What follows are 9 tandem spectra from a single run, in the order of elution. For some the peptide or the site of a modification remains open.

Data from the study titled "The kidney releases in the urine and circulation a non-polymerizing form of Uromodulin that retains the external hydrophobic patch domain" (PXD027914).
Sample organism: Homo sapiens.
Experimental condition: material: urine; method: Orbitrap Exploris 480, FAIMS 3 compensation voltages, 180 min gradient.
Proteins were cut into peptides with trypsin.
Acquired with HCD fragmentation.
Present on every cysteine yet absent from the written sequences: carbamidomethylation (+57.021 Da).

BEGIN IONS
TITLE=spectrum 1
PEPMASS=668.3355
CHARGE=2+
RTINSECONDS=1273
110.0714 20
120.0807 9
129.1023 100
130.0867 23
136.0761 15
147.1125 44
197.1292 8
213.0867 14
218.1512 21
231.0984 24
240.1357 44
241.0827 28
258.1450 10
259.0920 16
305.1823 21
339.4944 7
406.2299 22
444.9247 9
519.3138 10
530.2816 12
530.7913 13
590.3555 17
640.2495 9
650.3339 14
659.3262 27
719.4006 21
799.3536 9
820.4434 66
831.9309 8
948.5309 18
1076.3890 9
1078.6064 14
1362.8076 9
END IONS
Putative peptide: EEEKTEALTSAK
Estimated confidence: almost certain
Peak assignments: y(1)-H2O = 129.1023 | y(8) = 820.4434 | int. EK-H2O = 240.1357 | y(1) = 147.1125 | b(2)-H2O = 241.0827 | prec-H2O(2+) = 659.3262 | a(2) = 231.0984 | y(1)-NH3 = 130.0867 | y(4) = 406.2299 | y(2) = 218.1512 | y(7) = 719.4006 | y(3) = 305.1823 | y(9) = 948.5309 | y(6) = 590.3555 | b(2) = 259.0920 | y(10)-H2O(2+) = 530.2816 | y(5) = 519.3138 | int. EK = 258.1450 | b(7)-H2O = 799.3536

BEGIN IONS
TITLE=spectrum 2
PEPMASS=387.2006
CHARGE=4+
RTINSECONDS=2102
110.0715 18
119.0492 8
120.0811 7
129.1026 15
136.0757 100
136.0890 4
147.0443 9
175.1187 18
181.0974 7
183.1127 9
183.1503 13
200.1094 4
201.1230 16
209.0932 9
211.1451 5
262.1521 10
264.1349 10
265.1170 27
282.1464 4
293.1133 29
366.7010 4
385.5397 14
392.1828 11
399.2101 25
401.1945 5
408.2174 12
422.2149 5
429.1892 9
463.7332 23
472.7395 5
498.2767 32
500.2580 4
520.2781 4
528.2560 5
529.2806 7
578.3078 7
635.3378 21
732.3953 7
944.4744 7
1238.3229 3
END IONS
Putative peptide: YEVPLET[Dehydrated]PHVHSR
Estimated confidence: highly likely
Peak assignments: immonium Y = 136.0757 | y(4) = 498.2767 | b(2) = 293.1133 | a(2) = 265.1170 | y(3) = 399.2101 | y(8)-H2O(2+) = 463.7332 | y(5) = 635.3378 | y(1) = 175.1187 | immonium H = 110.0715 | y(10)(3+) = 385.5397 | int. PL-CO = 183.1503 | y(7)(2+) = 408.2174 | b(3) = 392.1828 | y(2) = 262.1521 | int. T[Dehydrated]P = 181.0974 | y(9)(2+) = 529.2806 | y(8) = 944.4744 | y(6) = 732.3953 | y(8)(2+) = 472.7395 | int. PL = 211.1451 | y(3)(2+) = 200.1094 | y(6)(2+) = 366.7010 | y(9)-H2O(2+) = 520.2781

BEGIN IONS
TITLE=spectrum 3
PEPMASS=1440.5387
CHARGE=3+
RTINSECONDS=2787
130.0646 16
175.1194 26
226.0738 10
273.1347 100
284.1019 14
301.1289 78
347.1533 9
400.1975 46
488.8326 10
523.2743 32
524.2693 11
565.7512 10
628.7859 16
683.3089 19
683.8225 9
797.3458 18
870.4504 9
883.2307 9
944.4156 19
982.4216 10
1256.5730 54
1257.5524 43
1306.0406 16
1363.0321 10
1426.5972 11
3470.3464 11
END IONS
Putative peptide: NWVCDTDN[Deamidated]DCGDGSDEKNCNSTETCQPSQFNCPNHR
Estimated confidence: less likely
Alternative assignments: NWVCDTDNDCGDGSDEKN[Deamidated]CNSTETCQPSQFNCPNHR [less likely]; NWVCDTDNDCGDGSDEKNCN[Deamidated]STETCQPSQFNCPNHR [less likely]; NWVCDTDNDCGDGSDEKNCNSTETCQ[Deamidated]PSQFNCPNHR [less likely]
Peak assignments under the best match: a(2) = 273.1347 | b(2) = 301.1289 | y(10) = 1256.5730 | b(3) = 400.1975 | y(4) = 523.2743 | y(1) = 175.1194 | y(5) = 683.3089 | y(7) = 944.4156 | y(6) = 797.3458 | y(10)(2+) = 628.7859 | b(2)-NH3 = 284.1019

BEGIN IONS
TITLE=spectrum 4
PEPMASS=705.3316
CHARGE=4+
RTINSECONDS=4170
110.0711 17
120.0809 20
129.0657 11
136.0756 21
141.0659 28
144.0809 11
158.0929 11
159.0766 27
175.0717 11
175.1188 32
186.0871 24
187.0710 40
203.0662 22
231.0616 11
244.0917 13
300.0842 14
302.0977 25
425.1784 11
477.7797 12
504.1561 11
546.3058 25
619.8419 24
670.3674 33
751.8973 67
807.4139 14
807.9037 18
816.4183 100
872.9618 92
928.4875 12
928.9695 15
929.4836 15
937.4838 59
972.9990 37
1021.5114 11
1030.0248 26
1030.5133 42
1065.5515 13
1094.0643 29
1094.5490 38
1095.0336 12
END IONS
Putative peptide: AN[Deamidated]DSDQGANAEIEYTFHQAPEVVRR
Estimated confidence: highly likely
Peak assignments: y(13)(2+) = 816.4183 | y(14)(2+) = 872.9618 | y(12)(2+) = 751.8973 | y(15)(2+) = 937.4838 | b(2) = 187.0710 | y(16)(2+) = 972.9990 | y(11)(2+) = 670.3674 | y(1) = 175.1188 | y(19)(2+) = 1094.0643 | a(2) = 159.0766 | y(17)(2+) = 1030.0248 | b(3) = 302.0977 | y(9)(2+) = 546.3058 | int. QG = 186.0871 | y(10)(2+) = 619.8419 | int. DS = 203.0662 | immonium Y = 136.0756 | immonium F = 120.0809 | y(13)-NH3(2+) = 807.9037 | immonium H = 110.0711 | y(15)-NH3(2+) = 928.9695 | y(13)-H2O(2+) = 807.4139 | y(18)(2+) = 1065.5515 | int. DQ = 244.0917 | y(15)-H2O(2+) = 928.4875 | y(8)(2+) = 477.7797 | y(17)-NH3(2+) = 1021.5114 | int. DS-CO = 175.0717 | int. N[Deamidated]D = 231.0616 | y(1)-NH3 = 158.0929 | b(5) = 504.1561 | int. GA = 129.0657

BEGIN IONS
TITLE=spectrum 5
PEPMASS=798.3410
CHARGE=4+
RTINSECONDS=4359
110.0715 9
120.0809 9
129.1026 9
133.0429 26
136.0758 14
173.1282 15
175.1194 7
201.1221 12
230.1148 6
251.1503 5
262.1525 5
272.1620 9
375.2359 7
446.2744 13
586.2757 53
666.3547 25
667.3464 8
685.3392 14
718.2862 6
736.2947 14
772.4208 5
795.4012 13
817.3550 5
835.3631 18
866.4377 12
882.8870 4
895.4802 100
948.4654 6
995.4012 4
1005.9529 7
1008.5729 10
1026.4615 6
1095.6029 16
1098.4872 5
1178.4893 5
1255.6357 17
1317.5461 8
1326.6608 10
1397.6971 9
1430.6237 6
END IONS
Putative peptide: KGN[Deamidated]CSSTVCGQDLQSHLCMCAEGYALSR
Estimated confidence: highly likely
Peak assignments: immonium C(cam) = 133.0429 | y(6) = 666.3547 | b(8) = 835.3631 | immonium Y = 136.0758 | b(7) = 736.2947 | y(4) = 446.2744 | y(7) = 795.4012 | y(8) = 866.4377 | immonium H = 110.0715 | int. ALS = 272.1620 | y(11) = 1317.5461 | y(1) = 175.1194 | y(17)(2+) = 1005.9529 | y(3) = 375.2359 | b(7)-H2O = 718.2862 | y(9) = 1026.4615 | y(12) = 1430.6237 | y(20)(2+) = 1178.4893 | y(19)(2+) = 1098.4872 | y(2) = 262.1525 | b(8)-H2O = 817.3550 | b(9) = 995.4012 | y(15)-H2O(2+) = 882.8870

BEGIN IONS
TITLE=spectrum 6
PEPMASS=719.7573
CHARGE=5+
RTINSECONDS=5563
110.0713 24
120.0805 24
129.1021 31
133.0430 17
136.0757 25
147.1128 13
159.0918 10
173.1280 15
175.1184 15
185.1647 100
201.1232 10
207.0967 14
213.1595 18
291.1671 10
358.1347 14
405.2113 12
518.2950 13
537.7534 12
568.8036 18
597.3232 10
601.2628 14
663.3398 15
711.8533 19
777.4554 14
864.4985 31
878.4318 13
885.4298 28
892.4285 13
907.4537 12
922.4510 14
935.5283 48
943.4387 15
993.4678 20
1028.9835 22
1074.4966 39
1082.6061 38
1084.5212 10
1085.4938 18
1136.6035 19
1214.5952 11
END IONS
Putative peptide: VIDGM[Oxidation]TVVHSIELQATDGHDRPLTN[Deamidated]CSIINSGK
Estimated confidence: highly likely
Peak assignments: a(2) = 185.1647 | y(1)-H2O = 129.1021 | y(16)(2+) = 885.4298 | immonium H = 110.0713 | y(19)(2+) = 1028.9835 | y(9) = 993.4678 | b(2) = 213.1595 | immonium C(cam) = 133.0430 | y(8) = 878.4318 | y(1) = 147.1128 | y(5) = 518.2950 | y(4) = 405.2113 | y(3) = 291.1671 | y(20)-NH3(2+) = 1084.5212

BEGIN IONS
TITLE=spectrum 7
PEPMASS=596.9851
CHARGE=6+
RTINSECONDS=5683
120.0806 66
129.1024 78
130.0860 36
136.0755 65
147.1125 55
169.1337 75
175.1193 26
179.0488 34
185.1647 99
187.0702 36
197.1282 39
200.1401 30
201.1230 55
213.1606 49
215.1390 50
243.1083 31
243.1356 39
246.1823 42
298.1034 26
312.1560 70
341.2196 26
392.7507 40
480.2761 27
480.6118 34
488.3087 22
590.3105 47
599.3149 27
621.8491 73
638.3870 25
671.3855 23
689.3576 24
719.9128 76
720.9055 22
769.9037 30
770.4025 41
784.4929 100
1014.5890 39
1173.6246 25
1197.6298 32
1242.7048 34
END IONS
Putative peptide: VLNQELRADGTVNQIEGEATPVN[Deamidated]LTEPAKLEVK
Estimated confidence: highly likely
Peak assignments: y(7) = 784.4929 | a(2) = 185.1647 | y(1)-H2O = 129.1024 | y(13)(2+) = 719.9128 | int. PV-CO = 169.1337 | y(11)(2+) = 621.8491 | int. PVN[Deamidated] = 312.1560 | int. TV = 201.1230 | y(1) = 147.1125 | int. LT = 215.1390 | b(2) = 213.1606 | b(11)-H2O(2+) = 590.3105 | y(2) = 246.1823 | b(14)(2+) iso1 = 770.4025 | y(7)(2+) = 392.7507 | int. PV = 197.1282 | int. EL = 243.1356 | y(9) = 1014.5890 | y(1)-NH3 = 130.0860 | int. AD = 187.0702 | y(13)(3+) iso1 = 480.6118 | y(11) = 1242.7048 | b(11) = 1197.6298 | int. NQ = 243.1083 | b(14)(2+) = 769.9037 | int. AK = 200.1401 | y(13)(3+) = 480.2761 | b(11)(2+) = 599.3149 | int. PAKLEV = 638.3870 | y(12)(2+) = 671.3855 | y(4) = 488.3087

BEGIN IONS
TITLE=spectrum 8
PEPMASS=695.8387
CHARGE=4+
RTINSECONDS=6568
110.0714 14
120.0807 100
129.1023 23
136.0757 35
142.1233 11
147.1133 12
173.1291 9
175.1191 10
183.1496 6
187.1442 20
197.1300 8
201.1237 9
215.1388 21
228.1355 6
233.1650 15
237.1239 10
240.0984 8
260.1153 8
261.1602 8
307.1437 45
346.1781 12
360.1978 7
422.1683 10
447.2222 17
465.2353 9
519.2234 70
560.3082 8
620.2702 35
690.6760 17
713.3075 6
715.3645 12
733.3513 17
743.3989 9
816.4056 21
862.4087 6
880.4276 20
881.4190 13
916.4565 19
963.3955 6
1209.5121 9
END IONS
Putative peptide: ITYSIVQTNCSKEN[Deamidated]FLFLTPDCK selected as M+1
Estimated confidence: about even
Alternative assignments: ITYSIVQTN[Deamidated]CSKENFLFLTPDCK selected as M+1 [less likely]; ITYSIVQ[Deamidated]TNCSKENFLFLTPDCK selected as M+1 [less likely]
Peak assignments under the best match: immonium F = 120.0807 | y(4) = 519.2234 | y(2) = 307.1437 | immonium Y = 136.0757 | y(5) = 620.2702 | y(1)-H2O = 129.1023 | b(2) = 215.1388 | a(2) = 187.1442 | y(7) = 880.4276 | b(4)-H2O = 447.2222 | y(6) = 733.3513 | int. FL-CO = 233.1650 | y(1) = 147.1133 | y(3) = 422.1683 | int. SI = 201.1237 | int. SI-CO = 173.1291 | b(4) = 465.2353 | b(2)-H2O = 197.1300 | int. FL = 261.1602 | y(4)(2+) = 260.1153 | b(5)-H2O = 560.3082 | y(7)-H2O = 862.4087 | int. VQ = 228.1355

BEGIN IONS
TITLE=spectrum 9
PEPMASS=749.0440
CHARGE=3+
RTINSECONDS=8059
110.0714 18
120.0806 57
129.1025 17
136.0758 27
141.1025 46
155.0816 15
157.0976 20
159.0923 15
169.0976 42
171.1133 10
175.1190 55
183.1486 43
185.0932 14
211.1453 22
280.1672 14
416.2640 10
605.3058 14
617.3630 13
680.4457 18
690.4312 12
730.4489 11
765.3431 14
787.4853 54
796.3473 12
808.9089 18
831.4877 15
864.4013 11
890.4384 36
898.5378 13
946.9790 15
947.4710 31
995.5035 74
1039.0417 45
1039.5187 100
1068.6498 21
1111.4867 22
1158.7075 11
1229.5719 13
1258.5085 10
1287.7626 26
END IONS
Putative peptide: APSPLYSVEFSEEPFGVIVR, carrying a sodium ion in place of a proton (+21.982 Da) at an undetermined site
Estimated confidence: about even
Peak assignments: y(17)(2+) = 995.5035 | immonium F = 120.0806 | y(1) = 175.1190 | y(7) = 787.4853 | a(2) = 141.1025 | int. PL-CO = 183.1486 | b(2) = 169.0976 | y(15)(2+) = 890.4384 | immonium Y = 136.0758 | int. PL = 211.1453 | int. GV = 157.0976 | y(14)(2+) = 808.9089 | int. GV-CO = 129.1025 | y(16)(2+) = 946.9790 | int. PS = 185.0932 | y(6) = 690.4312